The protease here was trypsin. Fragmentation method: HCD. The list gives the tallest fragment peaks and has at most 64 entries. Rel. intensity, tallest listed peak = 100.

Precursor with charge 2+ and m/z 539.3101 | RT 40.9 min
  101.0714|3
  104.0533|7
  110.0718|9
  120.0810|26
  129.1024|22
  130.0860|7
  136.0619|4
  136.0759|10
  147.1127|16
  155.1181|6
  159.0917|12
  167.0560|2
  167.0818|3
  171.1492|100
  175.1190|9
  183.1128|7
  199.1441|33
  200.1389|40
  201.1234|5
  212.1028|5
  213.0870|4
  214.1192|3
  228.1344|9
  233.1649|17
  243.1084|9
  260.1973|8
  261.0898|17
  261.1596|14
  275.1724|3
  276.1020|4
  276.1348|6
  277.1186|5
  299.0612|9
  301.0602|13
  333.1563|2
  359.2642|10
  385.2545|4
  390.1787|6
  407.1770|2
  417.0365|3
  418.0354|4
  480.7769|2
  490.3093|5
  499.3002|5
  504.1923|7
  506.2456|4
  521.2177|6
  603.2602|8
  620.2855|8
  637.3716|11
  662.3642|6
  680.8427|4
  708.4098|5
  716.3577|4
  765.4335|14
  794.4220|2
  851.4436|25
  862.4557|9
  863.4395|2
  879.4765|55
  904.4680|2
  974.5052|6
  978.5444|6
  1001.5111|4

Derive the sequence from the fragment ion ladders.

The precursor at m/z 539.3101 with charge 2+ has a neutral mass of 1076.606 Da.

y series, C-terminal end first, starting from the mass of water plus a proton (19.018):
y1 147.1127: +128.0949 = K
y2 260.1973: +113.0846 = L/I
y3 359.2642: +99.0669 = V
y4 490.3093: +131.0451 = M
y5 637.3716: +147.0623 = F
y6 708.4098: +71.0382 = A
y7 765.4335: +57.0237 = G
y8 879.4765: +114.0430 = N
y9 978.5444: +99.0679 = V
MH+ minus the last y ion: 99.07 = V

The sequence assigned to this spectrum is VVNGAFMVLK, and its computed mass is 1076.605 Da. The mass differences alone cannot distinguish L from I.

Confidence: high
Peak annotations: {"104.0533": "M immonium", "120.0810": "F immonium", "129.1024": "y1-18", "130.0860": "y1-17", "147.1127": "y1", "171.1492": "a2", "199.1441": "b2", "214.1192": "int. VN", "243.1084": "int. NGA", "260.1973": "y2", "276.1348": "int. GAF", "359.2642": "y3", "390.1787": "int. NGAF", "407.1770": "int. GAFM", "490.3093": "y4", "637.3716": "y5", "708.4098": "y6", "765.4335": "y7", "862.4557": "y8-17", "879.4765": "y8", "978.5444": "y9"}